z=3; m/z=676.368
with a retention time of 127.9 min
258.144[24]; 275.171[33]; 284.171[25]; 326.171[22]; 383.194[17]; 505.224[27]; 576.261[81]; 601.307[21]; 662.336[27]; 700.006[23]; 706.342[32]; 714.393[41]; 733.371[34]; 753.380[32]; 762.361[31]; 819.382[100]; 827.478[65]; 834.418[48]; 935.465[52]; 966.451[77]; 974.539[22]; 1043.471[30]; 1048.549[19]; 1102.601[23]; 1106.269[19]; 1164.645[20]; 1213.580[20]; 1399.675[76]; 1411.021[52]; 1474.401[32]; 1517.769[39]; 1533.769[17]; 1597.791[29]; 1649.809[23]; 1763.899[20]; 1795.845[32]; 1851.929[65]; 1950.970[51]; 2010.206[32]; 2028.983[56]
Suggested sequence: LLPDAVLEQLTTASEADIK
Confidence: high, 90%
Next best: none found
Chemical formula: C89H151N21O32
Backbone bonds with an ion: 5 of 18
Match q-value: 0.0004
Residues whose order the peaks leave open: L1-Q9, S14-K19
What each peak is: {"y6+": 662.336, "y7+": 733.371, "y8+": 834.418, "y9+": 935.465, "y10+": 1048.549}
Probable second peptide in the scan: AIFTGHSAVVEDVAWHLLHESLFGSVADDQK/5 at m/z 676.54, with y2+ 275.171, y4+ 505.224, y5+ 576.261, y7+ 762.361, y8+ 819.382, y9+ 966.451

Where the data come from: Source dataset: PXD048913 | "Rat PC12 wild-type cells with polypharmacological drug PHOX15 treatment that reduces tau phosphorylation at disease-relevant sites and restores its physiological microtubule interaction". Species of origin: Rattus norvegicus. Digestion of the proteins employed trypsin. Source instrument: Q Exactive.